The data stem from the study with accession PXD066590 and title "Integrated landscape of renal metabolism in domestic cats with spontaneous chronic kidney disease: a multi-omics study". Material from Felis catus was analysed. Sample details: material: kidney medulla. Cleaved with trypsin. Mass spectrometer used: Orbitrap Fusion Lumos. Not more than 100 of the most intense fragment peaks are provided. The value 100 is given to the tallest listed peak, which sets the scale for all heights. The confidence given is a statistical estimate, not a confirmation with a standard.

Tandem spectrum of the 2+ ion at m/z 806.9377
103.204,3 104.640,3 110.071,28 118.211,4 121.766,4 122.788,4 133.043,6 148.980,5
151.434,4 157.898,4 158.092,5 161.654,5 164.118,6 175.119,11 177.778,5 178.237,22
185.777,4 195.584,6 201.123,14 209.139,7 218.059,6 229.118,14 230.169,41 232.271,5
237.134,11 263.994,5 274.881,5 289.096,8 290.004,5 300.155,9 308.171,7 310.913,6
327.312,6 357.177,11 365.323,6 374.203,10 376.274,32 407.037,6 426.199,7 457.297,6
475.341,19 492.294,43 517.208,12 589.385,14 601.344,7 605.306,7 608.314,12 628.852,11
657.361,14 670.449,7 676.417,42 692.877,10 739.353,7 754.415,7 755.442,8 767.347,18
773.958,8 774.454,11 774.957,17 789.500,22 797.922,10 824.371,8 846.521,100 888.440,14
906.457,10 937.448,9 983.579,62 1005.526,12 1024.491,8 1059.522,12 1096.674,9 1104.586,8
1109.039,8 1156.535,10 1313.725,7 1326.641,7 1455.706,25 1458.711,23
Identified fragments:
- 376.274: y1 +K[+229.1629]
- 475.341: y2 +V
- 589.385: y3 +N
- 676.417: y4 +S
- 789.500: y5 +L
- 846.521: y6 +G
- 983.579: y7 +H
- 492.294: y7 2+
- 1096.674: y8 +I
- 628.852: y9 2+ +C[+57.0215]
- 1313.725: y10 +G
- 657.361: y10 2+
- 692.877: y11 2+ +A
- 229.118: b2 +DL
- 300.155: b3 +A
- 357.177: b4 +G
- 517.208: b5 +C[+57.0215]
- 767.347: b7 +IH
- 824.371: b8 +G
- 937.448: b9 +L
- 1024.491: b10 +S
- 201.123: a2
- 739.353: a7
- 797.922: p-H2O 2+
- 218.059: int(GC[+57.0215])
- 289.096: int(AGC[+57.0215])
- 308.171: int(IHG)
- 110.071: H immonium
- 133.043: C(cam) immonium
- 230.169: cleaved tag
Likeliest peptide: DLAGC[+57.0215]IHGLSNVK[+229.1629]
Posterior probability: 99%
Alternatives: none
Modifications: carbamidomethylation on C5 and a TMT 6/10/11-plex tag on K13
Explained intensity: 61%
Protein: Isocitrate dehydrogenase [NADP] (IDH2, A0ABI7YM89)
Location: 414-426
Organism: Felis catus
Residues whose order the peaks leave open: D1-L2